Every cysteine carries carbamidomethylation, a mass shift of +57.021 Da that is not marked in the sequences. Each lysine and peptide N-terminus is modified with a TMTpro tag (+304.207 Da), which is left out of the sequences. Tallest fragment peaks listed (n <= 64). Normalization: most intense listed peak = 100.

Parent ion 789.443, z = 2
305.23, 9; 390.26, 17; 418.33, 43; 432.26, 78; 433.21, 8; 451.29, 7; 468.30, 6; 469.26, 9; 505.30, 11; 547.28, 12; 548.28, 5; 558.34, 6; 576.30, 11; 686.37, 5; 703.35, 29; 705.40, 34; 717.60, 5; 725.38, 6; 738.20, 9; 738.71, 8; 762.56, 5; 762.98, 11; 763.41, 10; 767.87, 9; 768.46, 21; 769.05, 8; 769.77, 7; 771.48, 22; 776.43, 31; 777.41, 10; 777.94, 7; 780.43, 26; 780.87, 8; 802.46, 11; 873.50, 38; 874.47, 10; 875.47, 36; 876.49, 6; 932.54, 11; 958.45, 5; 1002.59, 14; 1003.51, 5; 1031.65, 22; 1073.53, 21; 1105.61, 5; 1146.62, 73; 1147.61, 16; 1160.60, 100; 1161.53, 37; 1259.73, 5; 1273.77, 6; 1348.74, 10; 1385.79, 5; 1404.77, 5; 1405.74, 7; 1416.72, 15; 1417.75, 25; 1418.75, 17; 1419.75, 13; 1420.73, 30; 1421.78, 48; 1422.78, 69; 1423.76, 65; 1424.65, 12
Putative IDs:
#1 ISAEAVGVDISGR (99%)
Modified residues: only the fixed ones
Monoisotopic mass: 1576.8745 Da
Explained intensity: 59%
Cleavages seen: 10 of 12
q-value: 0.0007
From protein: Centrosomal protein of 44 kDa (CEP44, Q9C0F1)
Taxon: Homo sapiens
Marked peaks:
y4: 432.26
y5: 547.28
y7: 703.35
y8: 802.46
y9: 873.50
y10: 1002.59
y11: 1073.53
y12: 1160.60
b1: 418.33
b2: 505.30
b3: 576.30
b4: 705.40
b5: 776.43
b6: 875.47
b7: 932.54
b8: 1031.65
b9: 1146.62
b10: 1259.73
y7-NH3: 686.37
b3-H2O: 558.34
b12-H2O: 1385.79
a1: 390.26
precursor-H2O²⁺: 780.43
y4 13C: 433.21
b5 13C: 777.41
y9 13C: 874.47
b6 13C: 876.49
y10 13C: 1003.51
b9 13C: 1147.61
y12 13C: 1161.53

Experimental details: The sample material stems from Homo sapiens. Experimental condition: strain: Ramos; material: cells; extract: streptavidin enrichment of probe-labelled proteins (protein-directed ABPP); method: TMT multiplex, MS3, Orbitrap; multiplexed conditions: DMSO or competitors FWG-1A, FWG-1B, FWG-2A, FWG-2B (50 µM, 3 h) followed by alkyne probes FWG-3A, FWG-3B, FWG-4A, FWG-4B (10 µM, 1 h); fraction: 06. enzyme=trypsin. The data were collected using CID fragmentation. Fragment masses are of low resolution, good to about 0.5 m/z.